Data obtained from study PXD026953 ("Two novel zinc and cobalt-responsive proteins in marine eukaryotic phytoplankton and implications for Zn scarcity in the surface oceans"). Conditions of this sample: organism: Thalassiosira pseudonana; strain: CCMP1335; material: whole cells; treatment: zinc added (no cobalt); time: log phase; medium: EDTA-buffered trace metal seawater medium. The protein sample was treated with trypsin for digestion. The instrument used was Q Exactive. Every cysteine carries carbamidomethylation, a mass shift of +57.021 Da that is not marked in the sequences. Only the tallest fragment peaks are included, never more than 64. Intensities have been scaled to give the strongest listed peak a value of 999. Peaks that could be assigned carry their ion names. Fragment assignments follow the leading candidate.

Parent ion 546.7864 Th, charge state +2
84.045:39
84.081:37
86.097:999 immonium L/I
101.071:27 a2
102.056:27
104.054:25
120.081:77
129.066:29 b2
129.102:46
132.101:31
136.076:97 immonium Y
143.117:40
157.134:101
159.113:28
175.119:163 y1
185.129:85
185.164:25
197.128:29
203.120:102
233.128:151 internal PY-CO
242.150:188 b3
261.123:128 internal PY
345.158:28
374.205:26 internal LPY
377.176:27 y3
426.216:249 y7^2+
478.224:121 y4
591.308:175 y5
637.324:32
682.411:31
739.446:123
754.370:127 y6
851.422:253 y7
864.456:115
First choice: AGLPYLTSDR, probability 0.99
Modifications: none
Formula: C48H77N13O16
Monoisotopic mass: 1091.5611 Da
Mass error: -2.6 ppm
Share of listed intensity explained: 73%
Backbone bonds with an ion: 7 of 9
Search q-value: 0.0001
From protein: Long-chain-fatty-acid--CoA ligase (ACS1, B8BRF3)
Protein positions: 351-360
Measured neutral mass: 1091.558 Da